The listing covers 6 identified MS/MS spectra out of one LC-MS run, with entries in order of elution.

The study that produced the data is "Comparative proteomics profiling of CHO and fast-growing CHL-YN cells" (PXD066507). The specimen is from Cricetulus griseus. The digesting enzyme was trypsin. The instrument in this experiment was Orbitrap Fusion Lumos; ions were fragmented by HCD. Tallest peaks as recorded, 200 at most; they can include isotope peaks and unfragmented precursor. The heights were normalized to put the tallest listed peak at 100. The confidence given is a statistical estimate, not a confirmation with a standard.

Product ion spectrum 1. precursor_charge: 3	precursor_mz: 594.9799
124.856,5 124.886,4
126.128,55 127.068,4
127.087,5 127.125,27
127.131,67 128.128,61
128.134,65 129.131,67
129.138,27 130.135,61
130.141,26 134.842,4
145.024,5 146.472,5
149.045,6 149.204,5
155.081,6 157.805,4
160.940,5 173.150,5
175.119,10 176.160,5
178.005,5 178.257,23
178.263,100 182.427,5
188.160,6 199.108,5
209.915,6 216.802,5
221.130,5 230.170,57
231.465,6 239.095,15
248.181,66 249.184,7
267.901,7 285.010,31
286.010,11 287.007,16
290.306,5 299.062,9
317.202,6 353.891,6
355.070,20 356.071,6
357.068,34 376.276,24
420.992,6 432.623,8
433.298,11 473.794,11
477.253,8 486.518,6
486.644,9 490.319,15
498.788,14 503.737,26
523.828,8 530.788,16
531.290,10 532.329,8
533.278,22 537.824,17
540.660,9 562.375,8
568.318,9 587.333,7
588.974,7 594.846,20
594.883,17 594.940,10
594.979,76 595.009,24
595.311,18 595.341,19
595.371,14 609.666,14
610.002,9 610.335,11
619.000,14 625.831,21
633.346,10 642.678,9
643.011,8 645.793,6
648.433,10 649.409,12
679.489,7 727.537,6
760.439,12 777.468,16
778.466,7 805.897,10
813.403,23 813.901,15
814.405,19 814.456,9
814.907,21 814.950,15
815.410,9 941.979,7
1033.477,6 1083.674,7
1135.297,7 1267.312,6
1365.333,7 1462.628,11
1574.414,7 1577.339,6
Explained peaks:
376.28  y1
562.38  y3
649.41  y4
777.47  y5
568.32  y8²⁺
625.83  y9²⁺
317.20  b1
533.28  b3
503.74  b7²⁺
760.44  y5-NH3
645.79  b10-H2O²⁺
588.97  parent-H2O³⁺
594.98  parent³⁺
230.17  tag ion
126.13  tag reporter
127.13  tag reporter
127.13  tag reporter
128.13  tag reporter
128.13  tag reporter
129.13  tag reporter
129.14  tag reporter
130.14  tag reporter
130.14  tag reporter
595.31  parent³⁺ iso1
778.47  y5 iso1
Proposed sequence: (tmt)-STDDRSDQSSVK(tmt) (99%)
Modifications: a TMT 6/10/11-plex tag on the N-terminus and a TMT 6/10/11-plex tag on K12
Precursor mass error: +1.0 ppm
Observed mass: 1781.918 Da

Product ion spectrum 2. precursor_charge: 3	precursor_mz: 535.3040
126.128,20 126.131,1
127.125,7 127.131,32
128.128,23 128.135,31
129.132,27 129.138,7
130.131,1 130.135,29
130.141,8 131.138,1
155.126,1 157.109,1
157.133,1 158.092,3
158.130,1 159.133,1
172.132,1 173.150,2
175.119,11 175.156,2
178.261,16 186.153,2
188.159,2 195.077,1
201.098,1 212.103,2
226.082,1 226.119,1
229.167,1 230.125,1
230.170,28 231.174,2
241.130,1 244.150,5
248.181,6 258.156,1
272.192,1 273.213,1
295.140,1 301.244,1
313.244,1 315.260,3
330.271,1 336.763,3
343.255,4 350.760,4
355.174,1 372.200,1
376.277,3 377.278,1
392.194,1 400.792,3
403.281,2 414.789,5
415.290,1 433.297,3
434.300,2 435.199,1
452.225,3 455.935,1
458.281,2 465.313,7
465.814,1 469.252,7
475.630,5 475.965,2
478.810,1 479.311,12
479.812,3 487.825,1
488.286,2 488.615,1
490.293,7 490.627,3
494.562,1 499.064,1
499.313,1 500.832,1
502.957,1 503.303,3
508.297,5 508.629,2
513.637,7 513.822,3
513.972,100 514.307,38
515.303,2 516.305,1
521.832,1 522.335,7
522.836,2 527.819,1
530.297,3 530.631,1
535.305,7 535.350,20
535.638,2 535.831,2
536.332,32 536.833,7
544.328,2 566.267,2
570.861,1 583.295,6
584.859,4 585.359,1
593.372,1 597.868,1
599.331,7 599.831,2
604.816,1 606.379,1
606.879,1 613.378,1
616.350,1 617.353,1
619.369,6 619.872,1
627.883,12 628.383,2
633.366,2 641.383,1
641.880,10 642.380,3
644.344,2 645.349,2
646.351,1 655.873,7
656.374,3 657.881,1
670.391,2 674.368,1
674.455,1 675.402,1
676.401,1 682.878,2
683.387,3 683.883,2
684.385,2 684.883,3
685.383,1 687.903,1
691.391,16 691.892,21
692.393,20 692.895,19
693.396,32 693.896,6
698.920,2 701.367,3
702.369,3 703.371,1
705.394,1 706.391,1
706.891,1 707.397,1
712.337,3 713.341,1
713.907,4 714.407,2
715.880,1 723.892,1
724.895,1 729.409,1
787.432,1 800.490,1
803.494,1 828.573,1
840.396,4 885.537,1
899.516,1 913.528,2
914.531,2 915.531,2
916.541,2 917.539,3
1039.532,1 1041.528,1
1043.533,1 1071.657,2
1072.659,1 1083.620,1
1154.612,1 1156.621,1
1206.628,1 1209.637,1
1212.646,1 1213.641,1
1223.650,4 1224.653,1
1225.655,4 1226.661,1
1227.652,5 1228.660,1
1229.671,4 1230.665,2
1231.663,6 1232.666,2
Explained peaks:
175.12  y1
343.26  b1
350.76  b2²⁺
828.57  b3
414.79  b3²⁺
479.31  b4²⁺
1071.66  b5
584.86  b6²⁺
641.88  b7²⁺
157.11  y1-H2O
158.09  y1-NH3
258.16  y2-CH4SO
372.20  y3-CH4SO
469.25  y4-CH4SO
583.30  y5-CH4SO
712.34  y6-CH4SO
840.40  y7-CH4SO
527.82  b5-NH3²⁺
633.37  b7-NH3²⁺
706.89  b8-NH3²⁺
315.26  a1
513.97  parent-CH4SO³⁺
535.31  parent³⁺
230.17  tag ion
126.13  tag reporter
126.13  tag reporter
127.13  tag reporter
127.13  tag reporter
128.13  tag reporter
128.14  tag reporter
129.13  tag reporter
129.14  tag reporter
130.13  tag reporter
130.14  tag reporter
130.14  tag reporter
131.14  tag reporter
231.17  tag ion iso1
415.29  b3²⁺ iso1
479.81  b4²⁺ iso1
514.31  parent-CH4SO³⁺ iso1
535.64  parent³⁺ iso1
585.36  b6²⁺ iso1
642.38  b7²⁺ iso1
707.40  b8-NH3²⁺ iso1
713.34  y6-CH4SO iso1
1072.66  b5 iso1
Proposed sequence: (tmt)-LK(tmt)QENPNM(ox)R (90%)
Modifications: a TMT 6/10/11-plex tag on the N-terminus, a TMT 6/10/11-plex tag on K2 and oxidation on M8
Precursor mass error: -1.0 ppm
Observed mass: 1602.890 Da

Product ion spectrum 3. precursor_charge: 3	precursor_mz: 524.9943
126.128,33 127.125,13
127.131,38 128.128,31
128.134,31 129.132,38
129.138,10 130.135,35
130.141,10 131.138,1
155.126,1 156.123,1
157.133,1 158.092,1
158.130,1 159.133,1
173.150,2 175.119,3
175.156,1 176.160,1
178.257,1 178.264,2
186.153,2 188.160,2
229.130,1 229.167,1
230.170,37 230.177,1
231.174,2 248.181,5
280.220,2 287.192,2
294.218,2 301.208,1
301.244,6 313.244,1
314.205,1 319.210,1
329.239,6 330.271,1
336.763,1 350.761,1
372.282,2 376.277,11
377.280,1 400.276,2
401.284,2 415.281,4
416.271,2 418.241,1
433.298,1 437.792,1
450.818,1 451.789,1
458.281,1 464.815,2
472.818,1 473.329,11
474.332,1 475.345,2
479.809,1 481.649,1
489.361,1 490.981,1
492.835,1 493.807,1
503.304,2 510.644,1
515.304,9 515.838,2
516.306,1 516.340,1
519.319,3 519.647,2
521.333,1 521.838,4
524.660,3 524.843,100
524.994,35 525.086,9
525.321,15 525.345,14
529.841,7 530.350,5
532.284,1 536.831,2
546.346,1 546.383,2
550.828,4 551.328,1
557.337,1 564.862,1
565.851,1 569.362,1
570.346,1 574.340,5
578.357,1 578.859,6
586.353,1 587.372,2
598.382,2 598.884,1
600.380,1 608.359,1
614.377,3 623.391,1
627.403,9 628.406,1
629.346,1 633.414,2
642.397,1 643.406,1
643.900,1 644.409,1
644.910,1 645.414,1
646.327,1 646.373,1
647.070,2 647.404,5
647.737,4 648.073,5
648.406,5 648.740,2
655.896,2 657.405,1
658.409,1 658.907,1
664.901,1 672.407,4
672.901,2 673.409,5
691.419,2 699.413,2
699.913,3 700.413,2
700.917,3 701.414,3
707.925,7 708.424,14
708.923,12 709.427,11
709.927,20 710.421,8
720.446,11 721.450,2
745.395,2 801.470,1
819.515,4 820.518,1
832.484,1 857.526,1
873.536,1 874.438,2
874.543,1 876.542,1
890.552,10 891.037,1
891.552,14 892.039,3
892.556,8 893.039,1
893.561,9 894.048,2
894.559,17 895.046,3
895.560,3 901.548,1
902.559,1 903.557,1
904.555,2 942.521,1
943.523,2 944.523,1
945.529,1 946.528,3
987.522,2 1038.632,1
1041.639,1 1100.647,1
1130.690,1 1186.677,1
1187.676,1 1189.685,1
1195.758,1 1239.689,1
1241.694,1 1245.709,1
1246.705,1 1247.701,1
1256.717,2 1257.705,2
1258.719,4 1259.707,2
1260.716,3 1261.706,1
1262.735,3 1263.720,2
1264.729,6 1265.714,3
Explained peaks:
376.28  y1
473.33  y2
587.37  y3
472.82  y4²⁺
529.84  y5²⁺
643.90  y7²⁺
287.19  b1
400.28  b2
515.30  b3
629.35  b4
493.81  b5²⁺
1100.65  b6
550.83  b6²⁺
569.36  y3-H2O
570.35  y3-NH3
1041.64  y5-NH3
521.33  y5-NH3²⁺
372.28  a2
519.32  parent-NH3³⁺
524.99  parent³⁺
230.17  tag ion
126.13  tag reporter
127.13  tag reporter
127.13  tag reporter
128.13  tag reporter
128.13  tag reporter
129.13  tag reporter
129.14  tag reporter
130.14  tag reporter
130.14  tag reporter
131.14  tag reporter
231.17  tag ion iso1
377.28  y1 iso1
474.33  y2 iso1
516.31  b3 iso1
551.33  b6²⁺ iso1
Proposed sequence: (tmt)-GLDNK(tmt)NPK(tmt) (90%)
Modifications: a TMT 6/10/11-plex tag on the N-terminus, a TMT 6/10/11-plex tag on K5 and a TMT 6/10/11-plex tag on K8
Precursor mass error: +0.4 ppm
Observed mass: 1571.961 Da
Apparently also in the isolation window: (tmt)-K(tmt)IEVNNATAR (3+, m/z 525.32): y1 175.12, y4 418.24, y5 532.28, y6 646.33, y7 745.40, y8 874.44, y9 987.52

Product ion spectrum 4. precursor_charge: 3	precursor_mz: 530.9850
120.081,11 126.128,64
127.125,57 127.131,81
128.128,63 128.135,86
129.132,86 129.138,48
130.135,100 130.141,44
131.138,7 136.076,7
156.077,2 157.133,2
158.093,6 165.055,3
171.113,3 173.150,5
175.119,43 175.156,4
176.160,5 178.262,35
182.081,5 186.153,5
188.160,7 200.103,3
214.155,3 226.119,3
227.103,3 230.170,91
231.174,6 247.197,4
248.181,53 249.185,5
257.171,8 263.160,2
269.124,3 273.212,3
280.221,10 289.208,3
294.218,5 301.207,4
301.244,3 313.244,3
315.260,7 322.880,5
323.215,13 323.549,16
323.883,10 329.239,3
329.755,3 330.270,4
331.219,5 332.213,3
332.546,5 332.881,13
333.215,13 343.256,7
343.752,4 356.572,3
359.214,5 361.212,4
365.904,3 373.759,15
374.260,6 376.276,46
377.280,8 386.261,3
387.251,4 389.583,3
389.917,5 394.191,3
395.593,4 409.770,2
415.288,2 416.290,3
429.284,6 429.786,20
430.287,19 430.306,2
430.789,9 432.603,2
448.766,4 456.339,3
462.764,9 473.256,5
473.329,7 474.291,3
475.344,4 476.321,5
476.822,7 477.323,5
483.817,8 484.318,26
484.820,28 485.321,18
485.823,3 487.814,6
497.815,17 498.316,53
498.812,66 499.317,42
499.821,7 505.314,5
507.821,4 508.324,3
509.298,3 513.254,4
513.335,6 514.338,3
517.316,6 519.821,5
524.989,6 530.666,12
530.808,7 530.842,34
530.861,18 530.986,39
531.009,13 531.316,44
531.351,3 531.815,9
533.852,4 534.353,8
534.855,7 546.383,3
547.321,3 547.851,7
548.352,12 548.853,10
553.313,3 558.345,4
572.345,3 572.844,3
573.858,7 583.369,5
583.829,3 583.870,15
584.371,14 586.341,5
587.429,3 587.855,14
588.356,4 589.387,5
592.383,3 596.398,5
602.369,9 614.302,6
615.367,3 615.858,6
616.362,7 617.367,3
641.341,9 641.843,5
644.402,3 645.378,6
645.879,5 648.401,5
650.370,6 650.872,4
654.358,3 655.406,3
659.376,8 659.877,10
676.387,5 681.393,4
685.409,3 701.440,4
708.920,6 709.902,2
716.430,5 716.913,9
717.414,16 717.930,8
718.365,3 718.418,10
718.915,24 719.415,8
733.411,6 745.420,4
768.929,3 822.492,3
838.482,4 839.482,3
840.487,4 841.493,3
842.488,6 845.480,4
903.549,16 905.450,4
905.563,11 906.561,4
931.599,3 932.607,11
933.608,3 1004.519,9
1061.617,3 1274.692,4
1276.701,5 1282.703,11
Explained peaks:
175.12  y1
745.42  y6
905.45  y7
1004.52  y8
587.43  b1
294.22  b1²⁺
343.75  b2²⁺
474.29  b4²⁺
1061.62  b5
587.86  b6²⁺
644.40  b7²⁺
708.92  b8²⁺
158.09  y1-NH3
530.99  parent³⁺
230.17  tag ion
126.13  tag reporter
127.13  tag reporter
127.13  tag reporter
128.13  tag reporter
128.14  tag reporter
129.13  tag reporter
129.14  tag reporter
130.14  tag reporter
130.14  tag reporter
131.14  tag reporter
231.17  tag ion iso1
531.32  parent³⁺ iso1
588.36  b6²⁺ iso1
Proposed sequence: (tmt)-K(tmt)VC(cam)TNIIER (90%)
Modifications: a TMT 6/10/11-plex tag on the N-terminus, a TMT 6/10/11-plex tag on K1 and carbamidomethylation on C3
Precursor mass error: +0.2 ppm
Observed mass: 1589.933 Da

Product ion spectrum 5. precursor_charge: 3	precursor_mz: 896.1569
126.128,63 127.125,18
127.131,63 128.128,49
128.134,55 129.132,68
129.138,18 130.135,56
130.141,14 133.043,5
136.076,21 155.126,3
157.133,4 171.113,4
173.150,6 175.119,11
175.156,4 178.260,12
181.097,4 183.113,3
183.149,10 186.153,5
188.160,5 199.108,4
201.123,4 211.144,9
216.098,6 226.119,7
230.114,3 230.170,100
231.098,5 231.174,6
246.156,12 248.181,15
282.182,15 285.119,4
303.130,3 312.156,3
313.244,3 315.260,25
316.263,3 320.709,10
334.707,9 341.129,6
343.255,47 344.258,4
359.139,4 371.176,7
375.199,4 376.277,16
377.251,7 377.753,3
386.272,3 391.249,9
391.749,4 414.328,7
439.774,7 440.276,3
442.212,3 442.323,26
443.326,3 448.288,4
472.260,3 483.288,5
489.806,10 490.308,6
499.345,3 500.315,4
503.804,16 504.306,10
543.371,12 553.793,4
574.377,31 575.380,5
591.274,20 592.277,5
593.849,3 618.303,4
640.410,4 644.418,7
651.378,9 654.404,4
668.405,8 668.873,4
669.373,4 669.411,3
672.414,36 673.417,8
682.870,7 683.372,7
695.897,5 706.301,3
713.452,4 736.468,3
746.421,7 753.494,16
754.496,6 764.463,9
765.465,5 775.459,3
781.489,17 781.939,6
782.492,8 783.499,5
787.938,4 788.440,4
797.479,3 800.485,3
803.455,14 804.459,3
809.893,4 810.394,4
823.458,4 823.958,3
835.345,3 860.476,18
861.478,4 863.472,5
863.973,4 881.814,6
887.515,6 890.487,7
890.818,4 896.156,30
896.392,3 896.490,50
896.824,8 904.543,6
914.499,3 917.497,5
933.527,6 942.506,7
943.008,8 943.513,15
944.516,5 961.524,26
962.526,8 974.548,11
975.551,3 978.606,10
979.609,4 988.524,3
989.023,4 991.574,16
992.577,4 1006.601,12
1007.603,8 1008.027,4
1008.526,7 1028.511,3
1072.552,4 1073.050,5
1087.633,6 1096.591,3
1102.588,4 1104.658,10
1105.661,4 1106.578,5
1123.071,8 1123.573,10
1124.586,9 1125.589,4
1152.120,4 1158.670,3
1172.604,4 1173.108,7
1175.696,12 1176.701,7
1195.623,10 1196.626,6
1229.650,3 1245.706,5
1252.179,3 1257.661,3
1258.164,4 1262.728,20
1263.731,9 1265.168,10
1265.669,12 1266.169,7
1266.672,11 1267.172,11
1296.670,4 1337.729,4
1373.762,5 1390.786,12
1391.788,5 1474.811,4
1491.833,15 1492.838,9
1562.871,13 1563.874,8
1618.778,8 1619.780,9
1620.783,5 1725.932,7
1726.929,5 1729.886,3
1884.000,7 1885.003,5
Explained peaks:
376.28  y1
574.38  y3
904.54  y6
991.57  y7
1104.66  y8
1175.70  y9
1262.73  y10
1390.79  y11
695.90  y11²⁺
1491.83  y12
746.42  y12²⁺
1562.87  y13
781.94  y13²⁺
1725.93  y14
863.47  y14²⁺
1884.00  y16
942.51  y16²⁺
1008.03  y17²⁺
1072.55  y18²⁺
1123.07  y19²⁺
1172.60  y20²⁺
343.26  b1
442.32  b2
543.37  b3
672.41  b4
803.46  b5
860.48  b6
961.52  b7
1195.62  b9
1296.67  b10
713.45  y4-NH3
800.49  y5-NH3
887.52  y6-NH3
974.55  y7-NH3
1087.63  y8-NH3
1158.67  y9-NH3
1245.71  y10-NH3
1373.76  y11-NH3
1474.81  y12-NH3
654.40  b4-H2O
943.51  b7-H2O
1106.58  b8-H2O
315.26  a1
414.33  a2
644.42  a4
775.46  a5
933.53  a7
890.49  parent-NH3³⁺
896.16  parent³⁺
171.11  int(PT-CO)
181.10  int(PT-H2O)
183.11  int(VT-H2O)
199.11  int(PT)
201.12  int(VT)
216.10  int(QS)
230.11  int(TQ)
231.10  int(TE)
136.08  immonium Y
230.17  tag ion
126.13  tag reporter
127.13  tag reporter
127.13  tag reporter
128.13  tag reporter
128.13  tag reporter
129.13  tag reporter
129.14  tag reporter
130.14  tag reporter
130.14  tag reporter
231.17  tag ion iso1
316.26  a1 iso1
344.26  b1 iso1
443.33  b2 iso1
575.38  y3 iso1
673.42  b4 iso1
804.46  b5 iso1
861.48  b6 iso1
863.97  y14²⁺ iso1
890.82  parent-NH3³⁺ iso1
896.49  parent³⁺ iso1
896.82  parent³⁺ iso2
943.01  y16²⁺ iso1
944.52  b7-H2O iso1
962.53  b7 iso1
975.55  y7-NH3 iso1
992.58  y7 iso1
1008.53  y17²⁺ iso1
1073.05  y18²⁺ iso1
1105.66  y8 iso1
1123.57  y19²⁺ iso1
1173.11  y20²⁺ iso1
1176.70  y9 iso1
1196.63  b9 iso1
1263.73  y10 iso1
1391.79  y11 iso1
1492.84  y12 iso1
1563.87  y13 iso1
1726.93  y14 iso1
1885.00  y16 iso1
Proposed sequence: (tmt)-LVTEMGTYATQSALSSSRPTK(tmt) (99%)
Modifications: a TMT 6/10/11-plex tag on the N-terminus and a TMT 6/10/11-plex tag on K21
Precursor mass error: +2.8 ppm
Observed mass: 2685.449 Da

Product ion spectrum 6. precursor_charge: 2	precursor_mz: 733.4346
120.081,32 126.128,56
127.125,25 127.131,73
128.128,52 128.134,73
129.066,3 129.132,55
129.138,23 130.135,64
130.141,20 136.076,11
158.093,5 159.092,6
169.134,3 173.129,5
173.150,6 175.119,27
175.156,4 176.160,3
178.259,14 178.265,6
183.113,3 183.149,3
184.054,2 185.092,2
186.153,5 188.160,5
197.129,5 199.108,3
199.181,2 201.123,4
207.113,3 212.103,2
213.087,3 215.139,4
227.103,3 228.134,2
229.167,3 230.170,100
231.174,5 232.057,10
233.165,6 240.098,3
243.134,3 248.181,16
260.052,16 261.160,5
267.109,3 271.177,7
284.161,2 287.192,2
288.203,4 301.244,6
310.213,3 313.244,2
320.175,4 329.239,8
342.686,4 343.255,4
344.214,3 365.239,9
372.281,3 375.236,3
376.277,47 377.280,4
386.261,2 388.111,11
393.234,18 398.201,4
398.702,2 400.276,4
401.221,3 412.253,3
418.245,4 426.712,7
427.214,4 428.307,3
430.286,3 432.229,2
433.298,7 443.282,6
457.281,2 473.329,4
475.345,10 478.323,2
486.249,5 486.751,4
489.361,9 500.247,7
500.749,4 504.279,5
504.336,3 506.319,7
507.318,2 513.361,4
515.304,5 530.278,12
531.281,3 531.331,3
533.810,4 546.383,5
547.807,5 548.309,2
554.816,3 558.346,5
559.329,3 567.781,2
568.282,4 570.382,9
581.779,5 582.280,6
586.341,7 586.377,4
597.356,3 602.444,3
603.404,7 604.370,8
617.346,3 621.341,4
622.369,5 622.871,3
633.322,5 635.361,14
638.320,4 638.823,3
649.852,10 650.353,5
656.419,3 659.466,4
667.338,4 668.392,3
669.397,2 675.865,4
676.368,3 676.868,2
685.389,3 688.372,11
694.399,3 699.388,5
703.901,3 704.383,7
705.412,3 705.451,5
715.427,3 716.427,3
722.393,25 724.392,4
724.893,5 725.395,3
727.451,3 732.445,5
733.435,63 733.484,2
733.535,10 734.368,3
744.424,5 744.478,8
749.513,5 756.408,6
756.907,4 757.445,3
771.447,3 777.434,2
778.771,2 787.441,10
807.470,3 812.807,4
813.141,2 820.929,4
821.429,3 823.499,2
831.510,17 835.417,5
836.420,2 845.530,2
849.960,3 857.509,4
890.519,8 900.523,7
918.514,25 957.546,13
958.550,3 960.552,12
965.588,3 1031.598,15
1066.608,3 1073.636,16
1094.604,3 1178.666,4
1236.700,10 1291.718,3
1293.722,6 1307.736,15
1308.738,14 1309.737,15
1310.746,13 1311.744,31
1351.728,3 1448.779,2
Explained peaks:
175.12  y1
288.20  y2
744.48  y6
831.51  y7
960.55  y8
1073.64  y9
393.23  b1
506.32  b2
635.36  b3
722.39  b4
918.51  b6
1031.60  b7
1178.67  b8
158.09  y1-NH3
271.18  y2-NH3
418.25  y3-NH3
531.33  y4-NH3
727.45  y6-NH3
617.35  b3-H2O
704.38  b4-H2O
365.24  a1
478.32  a2
694.40  a4
890.52  a6
733.44  parent²⁺
284.16  int(SPV)
310.21  int(PVL)
457.28  int(PVLF)
120.08  immonium F
136.08  immonium Y
230.17  tag ion
126.13  tag reporter
127.13  tag reporter
127.13  tag reporter
128.13  tag reporter
128.13  tag reporter
129.13  tag reporter
129.14  tag reporter
130.14  tag reporter
130.14  tag reporter
231.17  tag ion iso1
507.32  b2 iso1
Proposed sequence: (tmt)-YIESPVLFLR (99%)
Modifications: a TMT 6/10/11-plex tag on the N-terminus
Precursor mass error: +0.2 ppm
Observed mass: 1464.855 Da
Apparently also in the isolation window: (tmt)-TVEEVLGHFGVNESTGLSLEQVK(tmt) (4+, m/z 733.40): y1 376.28, b2 430.29, y2 475.35, b3 559.33, y3 603.40, b4 688.37, y4 732.45, b5 787.44, y5 845.53, b6 900.52, b7 957.55, b8 1094.60